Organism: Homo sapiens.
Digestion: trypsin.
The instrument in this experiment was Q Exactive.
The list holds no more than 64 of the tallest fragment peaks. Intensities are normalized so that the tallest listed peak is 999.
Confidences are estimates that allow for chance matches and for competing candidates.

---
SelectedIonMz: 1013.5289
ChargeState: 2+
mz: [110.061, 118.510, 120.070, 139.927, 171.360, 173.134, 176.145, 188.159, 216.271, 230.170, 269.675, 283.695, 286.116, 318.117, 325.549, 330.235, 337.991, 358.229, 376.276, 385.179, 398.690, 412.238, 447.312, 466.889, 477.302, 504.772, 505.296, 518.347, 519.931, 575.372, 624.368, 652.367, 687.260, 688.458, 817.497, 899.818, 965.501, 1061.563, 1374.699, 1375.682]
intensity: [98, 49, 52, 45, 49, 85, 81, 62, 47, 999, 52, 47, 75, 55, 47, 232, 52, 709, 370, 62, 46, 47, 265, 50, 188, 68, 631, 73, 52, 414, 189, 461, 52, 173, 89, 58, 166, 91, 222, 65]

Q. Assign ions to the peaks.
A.
m/z 376.276: y1
m/z 447.312: y2
m/z 518.347: y3
m/z 575.372: y4
m/z 688.458: y5
m/z 817.497: y6
m/z 1061.563: y8
m/z 1374.699: y11
m/z 358.229: b1
m/z 505.296: b2
m/z 652.367: b3
m/z 965.501: b6
m/z 330.235: a1
m/z 477.302: a2
m/z 624.368: a3
m/z 230.170: cleaved tag

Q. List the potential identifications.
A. [TMT6plex]-QFFPTDEDEIGAAK[TMT6plex], confident

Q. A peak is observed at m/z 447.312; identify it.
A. m/z 447.312 is y2: the last 2 residues (AK), charge 1+.

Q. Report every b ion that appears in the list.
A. b1, b2, b3 and b6.

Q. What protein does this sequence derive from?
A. Prolyl 4-hydroxylase subunit alpha-2 (P4HA2, O15460), residues 121 to 134.